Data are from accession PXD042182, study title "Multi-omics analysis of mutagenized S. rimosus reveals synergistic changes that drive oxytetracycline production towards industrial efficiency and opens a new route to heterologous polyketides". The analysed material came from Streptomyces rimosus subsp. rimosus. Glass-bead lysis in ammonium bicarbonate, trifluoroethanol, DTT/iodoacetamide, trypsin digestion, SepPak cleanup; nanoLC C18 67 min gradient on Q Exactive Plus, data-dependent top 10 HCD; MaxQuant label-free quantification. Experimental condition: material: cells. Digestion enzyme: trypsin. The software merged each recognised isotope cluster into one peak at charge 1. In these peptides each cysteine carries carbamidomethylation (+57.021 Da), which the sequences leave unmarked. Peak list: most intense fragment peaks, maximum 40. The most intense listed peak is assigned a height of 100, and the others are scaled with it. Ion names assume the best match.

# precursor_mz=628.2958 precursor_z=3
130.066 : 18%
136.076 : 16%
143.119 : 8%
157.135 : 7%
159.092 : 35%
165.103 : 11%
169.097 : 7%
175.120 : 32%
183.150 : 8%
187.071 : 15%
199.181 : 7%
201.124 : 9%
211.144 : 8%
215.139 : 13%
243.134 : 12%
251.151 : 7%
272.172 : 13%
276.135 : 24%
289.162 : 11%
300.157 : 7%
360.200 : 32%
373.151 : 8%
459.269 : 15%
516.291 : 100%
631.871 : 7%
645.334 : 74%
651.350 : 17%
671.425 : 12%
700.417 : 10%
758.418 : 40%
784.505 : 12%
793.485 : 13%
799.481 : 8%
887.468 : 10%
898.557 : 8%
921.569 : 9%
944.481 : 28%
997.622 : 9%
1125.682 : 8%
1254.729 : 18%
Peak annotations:
175.120 y(1) +R
289.162 y(2) +N
360.200 y(3) +A
459.269 y(4) +V
516.291 y(5) +G
645.334 y(6) +E
758.418 y(7) +L
887.468 y(8) +E
944.481 y(9) +G
276.135 b(2) +FQ
187.071 GE internal
215.139 EL-CO internal
243.134 EL internal
300.157 GEL internal
373.151 EWG internal
159.092 imm W
Possible identities: {"FQFGGSEWGELEGVANR": 0.99}
Modifications: none | Formula: C84H119N23O27 | Calculated monoisotopic mass: 1881.8646 Da | Explained intensity: 64% | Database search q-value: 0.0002 | Protein's organism: Streptomyces rimosus | Neutral mass: 1881.866 Da | Residues the ladder does not order: F1-Q2, F3-W8